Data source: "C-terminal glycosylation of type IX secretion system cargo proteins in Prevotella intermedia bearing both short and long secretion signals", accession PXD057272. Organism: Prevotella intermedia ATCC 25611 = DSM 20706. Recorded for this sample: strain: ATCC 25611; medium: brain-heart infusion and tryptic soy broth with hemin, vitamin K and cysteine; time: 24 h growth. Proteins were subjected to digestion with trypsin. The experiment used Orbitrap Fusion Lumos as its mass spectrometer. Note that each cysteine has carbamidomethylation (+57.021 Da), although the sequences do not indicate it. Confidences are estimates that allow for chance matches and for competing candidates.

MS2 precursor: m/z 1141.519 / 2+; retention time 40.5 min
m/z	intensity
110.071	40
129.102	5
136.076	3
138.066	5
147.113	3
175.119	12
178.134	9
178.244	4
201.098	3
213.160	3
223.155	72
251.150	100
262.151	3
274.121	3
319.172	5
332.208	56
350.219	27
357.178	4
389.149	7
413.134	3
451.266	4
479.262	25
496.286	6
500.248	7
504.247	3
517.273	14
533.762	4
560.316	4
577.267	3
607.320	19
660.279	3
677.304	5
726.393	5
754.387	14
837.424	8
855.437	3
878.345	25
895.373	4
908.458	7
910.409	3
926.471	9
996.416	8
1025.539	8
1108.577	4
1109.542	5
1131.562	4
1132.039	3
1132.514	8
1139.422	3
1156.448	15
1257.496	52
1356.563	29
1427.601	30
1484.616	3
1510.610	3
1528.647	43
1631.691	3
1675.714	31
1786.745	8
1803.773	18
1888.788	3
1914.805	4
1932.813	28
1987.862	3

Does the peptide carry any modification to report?
Yes, it is modified: dioxidation on W13.

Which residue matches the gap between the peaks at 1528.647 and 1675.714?
Gap 147.067: phenylalanine (F), residue mass 147.068.

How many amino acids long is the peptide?
The peptide has 19 residues.

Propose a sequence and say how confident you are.
HLVEQFTAVTCTW(+31.99)CPTGSR (probable, 90%)

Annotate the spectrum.
251.150: b_2, 223.155: a_2, 332.208: b_3-H2O, 1257.496: y_10, 1528.647: y_13, 110.071: H immonium, 1675.714: y_14, 1427.601: y_12, 1356.563: y_11, 1932.813: y_16, 350.219: b_3, 479.262: b_4, 878.345: y_7-NH3, 607.320: b_5, 1803.773: y_15, 1156.448: y_9, 754.387: b_6, 517.273: y_5, 175.119: y_1, 926.471: b_8, 837.424: b_7-H2O, 1025.539: b_9, 1132.514: precursor-H2O^2, 996.416: y_8, 1786.745: y_15-NH3, 500.248: y_5-NH3, 908.458: b_8-H2O, 726.393: a_6, 677.304: y_6, 319.172: y_3, 357.178: internal-VEQ, 895.373: y_7, 451.266: a_4, 1914.805: y_16-H2O, 1108.577: b_10-H2O, 213.160: internal-LV, 262.151: y_2, 855.437: b_7, 504.247: internal-VEQF, 660.279: y_6-NH3, 1139.422: y_9-NH3